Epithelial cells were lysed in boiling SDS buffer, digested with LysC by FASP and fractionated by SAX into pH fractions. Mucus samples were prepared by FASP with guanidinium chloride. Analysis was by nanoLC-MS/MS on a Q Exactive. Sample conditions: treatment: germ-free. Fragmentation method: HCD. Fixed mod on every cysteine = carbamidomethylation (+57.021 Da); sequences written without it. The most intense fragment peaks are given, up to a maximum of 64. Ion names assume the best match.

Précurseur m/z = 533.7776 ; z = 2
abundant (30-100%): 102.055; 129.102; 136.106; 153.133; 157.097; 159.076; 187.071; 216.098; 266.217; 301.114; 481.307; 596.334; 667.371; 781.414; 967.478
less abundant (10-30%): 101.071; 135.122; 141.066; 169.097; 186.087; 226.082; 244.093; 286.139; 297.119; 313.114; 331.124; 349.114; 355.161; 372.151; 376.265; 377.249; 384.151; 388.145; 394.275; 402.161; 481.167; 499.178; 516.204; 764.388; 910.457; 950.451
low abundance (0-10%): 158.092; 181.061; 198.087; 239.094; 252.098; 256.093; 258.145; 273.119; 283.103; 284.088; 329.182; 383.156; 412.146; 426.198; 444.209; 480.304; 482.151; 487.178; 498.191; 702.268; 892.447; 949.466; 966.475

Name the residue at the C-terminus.
Lysine, K.

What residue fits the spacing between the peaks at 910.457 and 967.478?
The residue mass of glycine (G) is 57.021, which matches the gap of 57.021.

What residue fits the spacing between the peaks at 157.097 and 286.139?
They sit 129.042 apart, and that matches glutamate (E) (residue mass 129.043).

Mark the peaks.
153.13 [y1], 266.22 [y2], 394.28 [y3], 481.31 [y4], 596.33 [y5], 667.37 [y6], 781.41 [y7], 910.46 [y8], 967.48 [y9], 157.10 [b2], 286.14 [b3], 135.12 [y1-H2O], 136.11 [y1-NH3], 376.27 [y3-H2O], 377.25 [y3-NH3], 764.39 [y7-NH3], 892.45 [y8-H2O], 949.47 [y9-H2O], 950.45 [y9-NH3], 383.16 [b4-NH3], 129.10 [a2], 258.15 [a3], 158.09 [NA-CO internal], 159.08 [GE-CO internal], 186.09 [NA internal], 187.07 [GE internal], 198.09 [SQ-H2O internal], 216.10 [SQ internal], 226.08 [EN-H2O internal], 244.09 [EN internal], 283.10 [GEN-H2O internal], 301.11 [GEN internal], 313.11 [DSQ-H2O internal], 329.18 [SQI internal], 331.12 [DSQ internal], 372.15 [GENA internal], 388.15 [NADS internal], 402.16 [ADSQ internal], 444.21 [DSQI internal], 101.07 [imm. Q], 102.06 [imm. E]

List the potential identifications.
VGENADSQIK(+6)
Est. probability: 99%

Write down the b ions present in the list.
b2 and b3.

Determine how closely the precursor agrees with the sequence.
The mass error is +0.8 ppm, as the calculated m/z is 533.7772.

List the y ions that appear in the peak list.
y1, y2, y3, y4, y5, y6, y7, y8 and y9.